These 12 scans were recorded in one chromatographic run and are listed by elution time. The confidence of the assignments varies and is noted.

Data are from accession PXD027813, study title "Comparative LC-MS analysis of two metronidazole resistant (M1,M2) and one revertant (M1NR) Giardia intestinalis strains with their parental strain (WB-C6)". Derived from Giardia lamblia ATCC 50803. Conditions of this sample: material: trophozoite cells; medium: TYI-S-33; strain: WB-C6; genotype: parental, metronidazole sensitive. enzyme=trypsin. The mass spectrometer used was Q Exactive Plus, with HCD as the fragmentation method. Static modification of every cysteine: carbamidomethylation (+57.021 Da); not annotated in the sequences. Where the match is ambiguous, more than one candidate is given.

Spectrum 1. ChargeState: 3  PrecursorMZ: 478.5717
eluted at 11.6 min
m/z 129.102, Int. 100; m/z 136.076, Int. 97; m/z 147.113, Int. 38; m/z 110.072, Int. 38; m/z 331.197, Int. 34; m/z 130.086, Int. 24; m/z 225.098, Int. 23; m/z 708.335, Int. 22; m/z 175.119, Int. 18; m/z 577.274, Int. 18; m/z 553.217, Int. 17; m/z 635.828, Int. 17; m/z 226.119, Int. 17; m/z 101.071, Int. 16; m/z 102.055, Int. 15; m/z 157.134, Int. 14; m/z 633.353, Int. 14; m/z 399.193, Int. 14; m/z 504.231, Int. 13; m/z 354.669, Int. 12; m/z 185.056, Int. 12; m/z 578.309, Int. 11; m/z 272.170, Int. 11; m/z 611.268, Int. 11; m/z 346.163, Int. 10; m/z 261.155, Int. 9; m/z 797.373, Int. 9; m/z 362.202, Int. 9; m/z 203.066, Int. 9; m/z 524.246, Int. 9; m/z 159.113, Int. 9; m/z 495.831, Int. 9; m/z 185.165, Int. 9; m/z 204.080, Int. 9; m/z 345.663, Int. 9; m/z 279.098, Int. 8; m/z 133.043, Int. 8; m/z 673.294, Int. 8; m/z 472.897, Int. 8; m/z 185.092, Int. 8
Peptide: YDKEHQASLTNK (secure)
Protein match: Ankyrin repeat protein 1 (GL50803_0016915, A8B9H3) | Location: 256-267 | Protein's organism: Giardia intestinalis
Fragment matches:
147.113 y1
261.155 y2
362.202 y3
633.353 y6
578.309 y10++
635.828 y11++
279.098 b2
673.294 b5
129.102 y1-H2O
130.086 y1-NH3
472.897 prec-NH3+++
101.071 imm Q
102.055 imm E
110.072 imm H
136.076 imm Y

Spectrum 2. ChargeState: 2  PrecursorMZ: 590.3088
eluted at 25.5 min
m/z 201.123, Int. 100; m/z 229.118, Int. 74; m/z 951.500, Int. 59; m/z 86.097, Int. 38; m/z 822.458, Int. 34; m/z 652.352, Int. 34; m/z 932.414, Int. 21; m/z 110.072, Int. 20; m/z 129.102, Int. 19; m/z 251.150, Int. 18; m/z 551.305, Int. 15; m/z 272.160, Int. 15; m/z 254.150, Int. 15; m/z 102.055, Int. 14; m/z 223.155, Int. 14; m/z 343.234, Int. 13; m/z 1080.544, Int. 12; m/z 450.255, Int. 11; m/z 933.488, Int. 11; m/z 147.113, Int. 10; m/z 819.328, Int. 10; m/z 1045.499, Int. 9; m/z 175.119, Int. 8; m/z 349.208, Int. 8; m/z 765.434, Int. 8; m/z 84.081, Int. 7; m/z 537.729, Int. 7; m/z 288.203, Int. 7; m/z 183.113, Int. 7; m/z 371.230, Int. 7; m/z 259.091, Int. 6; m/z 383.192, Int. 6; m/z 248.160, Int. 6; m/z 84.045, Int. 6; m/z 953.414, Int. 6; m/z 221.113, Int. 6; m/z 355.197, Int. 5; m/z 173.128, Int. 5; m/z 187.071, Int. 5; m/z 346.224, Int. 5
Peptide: VEEGLTTTTTK (secure)
Protein match: Lipid binding protein (GL50803_005800, A0A644F1D4) | Location: 41-51 | Protein's organism: Giardia intestinalis
Fragment matches:
147.113 y1
248.160 y2
349.208 y3
450.255 y4
551.305 y5
652.352 y6
765.434 y7
822.458 y8
951.500 y9
1080.544 y10
229.118 b2
129.102 y1-H2O
933.488 y9-H2O
201.123 a2
187.071 int EG
254.150 int GLT-H2O
259.091 int EE
272.160 int GLT
84.045 imm E-H2O
84.081 imm K-NH3
86.097 imm L/I
102.055 imm E

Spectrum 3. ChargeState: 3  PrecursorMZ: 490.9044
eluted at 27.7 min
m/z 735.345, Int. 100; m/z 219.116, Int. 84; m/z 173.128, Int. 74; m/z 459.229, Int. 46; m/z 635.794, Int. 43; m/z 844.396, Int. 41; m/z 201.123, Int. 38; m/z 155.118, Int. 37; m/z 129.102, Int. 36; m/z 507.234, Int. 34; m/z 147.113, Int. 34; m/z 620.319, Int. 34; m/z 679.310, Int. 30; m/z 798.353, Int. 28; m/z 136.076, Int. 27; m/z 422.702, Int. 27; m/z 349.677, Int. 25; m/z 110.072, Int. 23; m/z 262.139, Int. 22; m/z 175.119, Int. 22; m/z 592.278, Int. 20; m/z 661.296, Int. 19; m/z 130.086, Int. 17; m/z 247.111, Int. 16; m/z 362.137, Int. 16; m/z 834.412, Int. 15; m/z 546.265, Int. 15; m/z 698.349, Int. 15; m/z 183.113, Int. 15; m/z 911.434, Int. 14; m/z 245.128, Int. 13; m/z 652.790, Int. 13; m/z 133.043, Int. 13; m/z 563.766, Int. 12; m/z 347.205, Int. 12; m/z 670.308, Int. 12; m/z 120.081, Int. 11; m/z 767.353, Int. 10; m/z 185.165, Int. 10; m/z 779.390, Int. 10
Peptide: LSSGSGALHDFHDK (secure)
Protein match: Uncharacterized protein (GL50803_0016844, A8BTM8) | Location: 41-54 | Protein's organism: Giardia intestinalis
Fragment matches:
147.113 y1
262.139 y2
546.265 y4
661.296 y5
798.353 y6
911.434 y7
563.766 y10++
592.278 y11++
635.794 y12++
679.310 y13++
201.123 b2
129.102 y1-H2O
130.086 y1-NH3
670.308 y13-H2O++
183.113 b2-H2O
173.128 a2
110.072 imm H
120.081 imm F

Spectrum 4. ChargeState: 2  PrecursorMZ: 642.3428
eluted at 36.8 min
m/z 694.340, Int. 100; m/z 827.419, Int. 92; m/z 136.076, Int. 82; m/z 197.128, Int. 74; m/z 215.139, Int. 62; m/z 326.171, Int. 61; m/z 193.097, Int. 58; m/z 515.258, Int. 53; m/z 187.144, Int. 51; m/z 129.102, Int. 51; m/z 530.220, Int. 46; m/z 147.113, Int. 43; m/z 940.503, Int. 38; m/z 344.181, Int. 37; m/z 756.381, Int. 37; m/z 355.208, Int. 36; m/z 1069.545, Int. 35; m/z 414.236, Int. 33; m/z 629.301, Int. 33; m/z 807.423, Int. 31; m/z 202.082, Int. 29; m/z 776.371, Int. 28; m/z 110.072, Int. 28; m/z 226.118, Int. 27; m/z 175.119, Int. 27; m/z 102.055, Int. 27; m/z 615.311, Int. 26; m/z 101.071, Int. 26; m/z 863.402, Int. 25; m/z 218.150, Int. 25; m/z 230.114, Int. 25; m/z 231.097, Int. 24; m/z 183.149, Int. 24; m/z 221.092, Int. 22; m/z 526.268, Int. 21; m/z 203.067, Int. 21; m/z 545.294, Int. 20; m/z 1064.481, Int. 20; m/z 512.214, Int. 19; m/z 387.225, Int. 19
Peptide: LTEIACQLHAK (secure)
Protein match: Ankyrin repeat protein 1 (GL50803_0017053, A8BNS7) | Location: 640-650 | Protein's organism: Giardia intestinalis
Fragment matches:
147.113 y1
218.150 y2
355.208 y3
756.381 y6
827.419 y7
940.503 y8
1069.545 y9
215.139 b2
344.181 b3
129.102 y1-H2O
526.268 y9-H2O++
197.128 b2-H2O
326.171 b3-H2O
187.144 a2
231.097 int TE
101.071 imm Q
102.055 imm E
110.072 imm H

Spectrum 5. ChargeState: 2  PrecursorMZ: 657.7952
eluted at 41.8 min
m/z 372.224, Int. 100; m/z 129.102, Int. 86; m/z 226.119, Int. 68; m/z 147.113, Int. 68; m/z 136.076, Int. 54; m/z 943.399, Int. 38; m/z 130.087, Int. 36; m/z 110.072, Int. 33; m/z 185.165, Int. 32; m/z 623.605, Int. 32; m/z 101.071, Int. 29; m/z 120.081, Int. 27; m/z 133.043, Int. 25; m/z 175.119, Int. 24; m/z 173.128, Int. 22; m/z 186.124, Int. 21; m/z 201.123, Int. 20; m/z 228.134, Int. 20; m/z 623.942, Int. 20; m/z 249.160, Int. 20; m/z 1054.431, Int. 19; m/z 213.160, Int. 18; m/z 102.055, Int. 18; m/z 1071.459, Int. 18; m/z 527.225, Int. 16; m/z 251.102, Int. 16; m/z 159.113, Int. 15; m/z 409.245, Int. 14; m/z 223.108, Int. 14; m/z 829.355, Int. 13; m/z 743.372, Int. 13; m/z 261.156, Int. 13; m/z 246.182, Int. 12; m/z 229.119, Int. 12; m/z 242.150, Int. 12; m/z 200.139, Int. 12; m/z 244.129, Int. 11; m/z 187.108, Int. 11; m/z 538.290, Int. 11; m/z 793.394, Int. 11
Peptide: GSVQNCMEYVK (secure)
Protein match: High cysteine membrane protein Group 5 (GL50803_0021321, A8BR95) | Location: 498-508 | Protein's organism: Giardia intestinalis
Fragment matches:
147.113 y1
246.182 y2
409.245 y3
538.290 y4
829.355 y6
943.399 y7
1071.459 y8
244.129 b3
129.102 y1-H2O
130.087 y1-NH3
1054.431 y8-NH3
527.225 y8-H2O++
226.119 b3-H2O
101.071 imm Q
102.055 imm E
133.043 imm C(cam)
136.076 imm Y

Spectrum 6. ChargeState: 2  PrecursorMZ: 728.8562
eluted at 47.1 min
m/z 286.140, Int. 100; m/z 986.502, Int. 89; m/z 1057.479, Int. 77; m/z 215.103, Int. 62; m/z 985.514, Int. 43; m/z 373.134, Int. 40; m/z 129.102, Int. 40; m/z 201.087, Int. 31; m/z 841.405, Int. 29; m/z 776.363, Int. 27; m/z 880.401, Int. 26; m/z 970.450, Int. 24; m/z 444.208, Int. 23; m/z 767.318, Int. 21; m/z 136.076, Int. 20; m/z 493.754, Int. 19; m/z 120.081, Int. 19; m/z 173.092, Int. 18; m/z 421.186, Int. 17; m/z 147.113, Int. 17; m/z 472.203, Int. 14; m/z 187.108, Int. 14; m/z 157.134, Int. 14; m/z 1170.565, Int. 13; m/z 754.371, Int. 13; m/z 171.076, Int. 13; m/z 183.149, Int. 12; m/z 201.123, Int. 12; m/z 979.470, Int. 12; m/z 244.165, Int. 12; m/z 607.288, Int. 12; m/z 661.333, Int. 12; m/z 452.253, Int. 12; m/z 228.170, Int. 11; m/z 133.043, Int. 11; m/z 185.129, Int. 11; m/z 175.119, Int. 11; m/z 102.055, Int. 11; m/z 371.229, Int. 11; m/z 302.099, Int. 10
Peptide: AEGDVPINGVCTPK (probable)
Protein match: VSP (GL50803_00113304, A8BP21) | Location: 45-58 | Protein's organism: Giardia intestinalis
Fragment matches:
147.113 y1
244.165 y2
661.333 y6
985.514 y9
201.087 b2
373.134 b4
472.203 b5
129.102 y1-H2O
173.092 a2
444.208 a5
102.055 imm E
133.043 imm C(cam)
Apparently also in the isolation window: VDALSESSNTSFAK, charge 2, m/z 728.35; its peaks: b2 215.103, b3 286.140, y4 452.253, y7 754.371, y8 841.405, y9 970.450, y10 1057.479, y11 1170.565

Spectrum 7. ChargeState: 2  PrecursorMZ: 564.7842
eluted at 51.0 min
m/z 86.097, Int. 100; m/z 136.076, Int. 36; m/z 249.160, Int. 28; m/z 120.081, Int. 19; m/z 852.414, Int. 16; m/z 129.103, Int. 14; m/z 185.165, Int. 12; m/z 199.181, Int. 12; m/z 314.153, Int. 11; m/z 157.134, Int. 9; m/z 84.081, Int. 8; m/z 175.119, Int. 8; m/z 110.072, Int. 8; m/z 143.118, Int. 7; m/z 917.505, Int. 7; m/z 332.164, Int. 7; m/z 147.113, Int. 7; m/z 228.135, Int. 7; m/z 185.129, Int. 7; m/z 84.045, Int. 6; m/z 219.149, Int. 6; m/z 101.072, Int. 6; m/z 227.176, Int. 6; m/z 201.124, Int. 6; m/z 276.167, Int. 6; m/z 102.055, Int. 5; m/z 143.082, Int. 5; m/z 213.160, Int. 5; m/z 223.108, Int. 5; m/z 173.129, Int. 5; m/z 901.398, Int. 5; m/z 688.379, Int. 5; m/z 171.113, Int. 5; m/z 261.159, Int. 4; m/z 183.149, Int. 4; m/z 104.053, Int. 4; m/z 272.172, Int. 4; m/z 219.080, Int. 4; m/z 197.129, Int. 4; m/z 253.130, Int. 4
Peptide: YIGLTDSTMK (uncertain)
Fragment matches:
147.113 y1
852.414 y8
129.103 y1-H2O
249.160 a2
143.118 int IG-CO
171.113 int IG
84.081 imm K-NH3
86.097 imm L/I
104.053 imm M
136.076 imm Y

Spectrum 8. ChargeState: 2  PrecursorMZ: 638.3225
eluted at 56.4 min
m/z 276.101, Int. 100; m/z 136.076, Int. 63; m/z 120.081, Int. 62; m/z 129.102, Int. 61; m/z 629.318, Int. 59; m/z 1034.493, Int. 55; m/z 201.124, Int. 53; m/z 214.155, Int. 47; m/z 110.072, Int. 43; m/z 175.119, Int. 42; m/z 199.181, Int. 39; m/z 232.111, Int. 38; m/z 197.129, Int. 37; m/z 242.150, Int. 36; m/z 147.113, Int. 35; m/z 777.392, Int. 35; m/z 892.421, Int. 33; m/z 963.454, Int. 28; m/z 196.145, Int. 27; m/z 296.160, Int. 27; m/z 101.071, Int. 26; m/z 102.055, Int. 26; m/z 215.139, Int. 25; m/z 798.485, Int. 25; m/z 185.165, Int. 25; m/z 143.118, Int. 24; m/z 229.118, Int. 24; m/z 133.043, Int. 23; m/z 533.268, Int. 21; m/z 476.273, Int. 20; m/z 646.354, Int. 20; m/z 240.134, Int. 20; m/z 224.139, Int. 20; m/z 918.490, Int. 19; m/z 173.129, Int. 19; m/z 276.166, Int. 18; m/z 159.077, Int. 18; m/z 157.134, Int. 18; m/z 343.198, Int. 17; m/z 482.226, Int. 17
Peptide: QLAADMLQETR (secure)
Protein match: Coiled-coil protein (GL50803_0017574, A8BAA6) | Location: 601-611 | Protein's organism: Giardia intestinalis
Fragment matches:
175.119 y1
276.166 y2
533.268 y4
646.354 y5
777.392 y6
892.421 y7
963.454 y8
482.226 y8++
1034.493 y9
242.150 b2
224.139 b2-H2O
296.160 b3-NH3
101.071 a1
214.155 a2
629.318 prec-H2O++
102.055 imm E

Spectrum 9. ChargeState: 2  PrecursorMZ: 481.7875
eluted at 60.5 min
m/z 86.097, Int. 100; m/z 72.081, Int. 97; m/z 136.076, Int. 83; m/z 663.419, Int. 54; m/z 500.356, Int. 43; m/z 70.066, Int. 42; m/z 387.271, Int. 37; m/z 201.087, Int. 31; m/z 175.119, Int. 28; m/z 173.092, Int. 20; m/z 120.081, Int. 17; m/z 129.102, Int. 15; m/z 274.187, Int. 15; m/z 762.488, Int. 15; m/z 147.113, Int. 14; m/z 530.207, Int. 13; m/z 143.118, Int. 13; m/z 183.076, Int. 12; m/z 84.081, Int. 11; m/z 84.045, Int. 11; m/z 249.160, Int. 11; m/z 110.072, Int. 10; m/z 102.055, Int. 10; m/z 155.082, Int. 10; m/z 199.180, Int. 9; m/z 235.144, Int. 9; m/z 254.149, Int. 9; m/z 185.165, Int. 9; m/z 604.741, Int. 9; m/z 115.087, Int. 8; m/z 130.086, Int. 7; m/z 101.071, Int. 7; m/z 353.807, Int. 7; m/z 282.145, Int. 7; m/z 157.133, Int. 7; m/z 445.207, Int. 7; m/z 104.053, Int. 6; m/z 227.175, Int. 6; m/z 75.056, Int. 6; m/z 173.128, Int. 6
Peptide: EAVYLIVR (secure)
Protein match: Alcohol dehydrogenase 3 (GL50803_003861, E2RU89) | Location: 237-244 | Protein's organism: Giardia intestinalis
Fragment matches:
175.119 y1
274.187 y2
387.271 y3
500.356 y4
663.419 y5
762.488 y6
201.087 b2
183.076 b2-H2O
282.145 b3-H2O
445.207 b4-H2O
102.055 a1
173.092 a2
199.180 int LI-CO
227.175 int LI
72.081 imm V
84.045 imm E-H2O
86.097 imm L/I
136.076 imm Y

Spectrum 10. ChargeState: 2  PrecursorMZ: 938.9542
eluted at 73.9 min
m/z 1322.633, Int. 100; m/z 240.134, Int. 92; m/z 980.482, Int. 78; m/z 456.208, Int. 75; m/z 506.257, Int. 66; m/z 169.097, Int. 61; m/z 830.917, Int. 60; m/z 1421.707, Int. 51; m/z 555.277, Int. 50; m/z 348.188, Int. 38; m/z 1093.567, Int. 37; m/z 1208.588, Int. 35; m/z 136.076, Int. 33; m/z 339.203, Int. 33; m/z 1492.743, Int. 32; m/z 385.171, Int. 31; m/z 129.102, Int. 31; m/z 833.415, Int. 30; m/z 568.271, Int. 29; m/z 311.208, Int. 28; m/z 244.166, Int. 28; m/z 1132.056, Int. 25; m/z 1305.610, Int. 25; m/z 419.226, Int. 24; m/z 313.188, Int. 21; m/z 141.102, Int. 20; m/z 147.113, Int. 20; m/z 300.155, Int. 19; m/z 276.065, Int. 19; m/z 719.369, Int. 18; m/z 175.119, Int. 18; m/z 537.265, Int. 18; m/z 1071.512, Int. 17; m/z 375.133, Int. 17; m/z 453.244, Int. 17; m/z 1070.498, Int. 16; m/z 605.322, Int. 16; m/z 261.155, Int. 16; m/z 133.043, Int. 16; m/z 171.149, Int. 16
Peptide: TDPAAVNDIFNNVSASNK (secure)
Protein match: Uncharacterized protein (GL50803_007207, A8BBV1) | Location: 733-750 | Protein's organism: Giardia intestinalis
Fragment matches:
147.113 y1
261.155 y2
348.188 y3
419.226 y4
506.257 y5
605.322 y6
719.369 y7
833.415 y8
980.482 y9
1093.567 y10
1208.588 y11
1322.633 y12
1421.707 y13
1492.743 y14
830.917 y16++
385.171 b4
456.208 b5
555.277 b6
129.102 y1-H2O
1305.610 y12-NH3
537.265 b6-H2O
141.102 int PA-CO
169.097 int PA
240.134 int PAA
339.203 int PAAV
453.244 int PAAVN
568.271 int PAAVND

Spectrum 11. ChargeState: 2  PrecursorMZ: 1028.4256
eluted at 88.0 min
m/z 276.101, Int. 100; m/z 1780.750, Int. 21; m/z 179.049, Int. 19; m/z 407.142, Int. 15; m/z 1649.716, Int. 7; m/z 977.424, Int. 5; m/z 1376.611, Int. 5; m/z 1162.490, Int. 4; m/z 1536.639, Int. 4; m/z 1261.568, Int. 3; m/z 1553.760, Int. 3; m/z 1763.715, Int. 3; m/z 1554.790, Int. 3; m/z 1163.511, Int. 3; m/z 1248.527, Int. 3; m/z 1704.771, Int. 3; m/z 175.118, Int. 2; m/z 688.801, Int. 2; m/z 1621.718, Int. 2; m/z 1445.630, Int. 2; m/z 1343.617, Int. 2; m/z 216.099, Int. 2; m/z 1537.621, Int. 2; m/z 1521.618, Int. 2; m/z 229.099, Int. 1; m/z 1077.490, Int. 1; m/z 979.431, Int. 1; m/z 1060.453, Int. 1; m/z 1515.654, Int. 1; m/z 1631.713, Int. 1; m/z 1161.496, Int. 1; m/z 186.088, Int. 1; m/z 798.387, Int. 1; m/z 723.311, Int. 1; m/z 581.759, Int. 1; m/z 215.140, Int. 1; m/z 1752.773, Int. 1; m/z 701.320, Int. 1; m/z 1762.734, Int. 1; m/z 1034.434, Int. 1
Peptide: KPWECFEGQVDCIMPC (secure)
Protein match: Glutamate dehydrogenase (GL50803_0021942, A8BFF8) | Location: 307-322 | Protein's organism: Giardia intestinalis
Fragment matches:
179.049 y1
276.101 y2
407.142 y3
701.320 b5
977.424 b7
1034.434 b8
1162.490 b9
581.759 b9++
1261.568 b10
1376.611 b11
688.801 b11++
1536.639 b12
1649.716 b13
1780.750 b14
1631.713 b13-H2O
1762.734 b14-H2O
1763.715 b14-NH3
1621.718 a13
186.088 int GQ
229.099 int MP

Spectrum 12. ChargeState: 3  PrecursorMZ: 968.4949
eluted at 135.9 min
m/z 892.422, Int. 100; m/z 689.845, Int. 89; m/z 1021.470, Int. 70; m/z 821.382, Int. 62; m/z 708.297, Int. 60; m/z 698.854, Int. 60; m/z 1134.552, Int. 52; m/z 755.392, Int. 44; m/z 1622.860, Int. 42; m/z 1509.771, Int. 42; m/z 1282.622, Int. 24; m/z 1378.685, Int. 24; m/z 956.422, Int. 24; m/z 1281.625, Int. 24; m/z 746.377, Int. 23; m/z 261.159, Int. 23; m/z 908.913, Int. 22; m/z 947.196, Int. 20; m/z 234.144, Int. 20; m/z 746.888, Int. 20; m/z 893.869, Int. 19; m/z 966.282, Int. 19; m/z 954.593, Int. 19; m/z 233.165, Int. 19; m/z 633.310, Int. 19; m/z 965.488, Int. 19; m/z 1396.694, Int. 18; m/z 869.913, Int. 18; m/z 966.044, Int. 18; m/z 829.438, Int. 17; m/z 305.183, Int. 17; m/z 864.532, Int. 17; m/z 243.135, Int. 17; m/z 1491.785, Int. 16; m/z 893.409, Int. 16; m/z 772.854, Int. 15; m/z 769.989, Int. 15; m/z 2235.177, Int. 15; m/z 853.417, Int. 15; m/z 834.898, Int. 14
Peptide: LSLEGLTHISDETILFLEALCDQASK (probable)
Protein match: Ankyrin repeat protein 3 (GL50803_0040831, A0A644EZ15) | Location: 289-314 | Protein's organism: Giardia intestinalis
Fragment matches:
234.144 y2
305.183 y3
708.297 y6
821.382 y7
892.422 y8
1021.470 y9
1134.552 y10
1281.625 y11
1396.694 b13
698.854 b13++
1509.771 b14
755.392 b14++
1622.860 b15
1378.685 b13-H2O
689.845 b13-H2O++
1491.785 b14-H2O
746.377 b14-H2O++
233.165 int LF-CO
243.135 int LE
261.159 int LF
1282.622 y11 M+1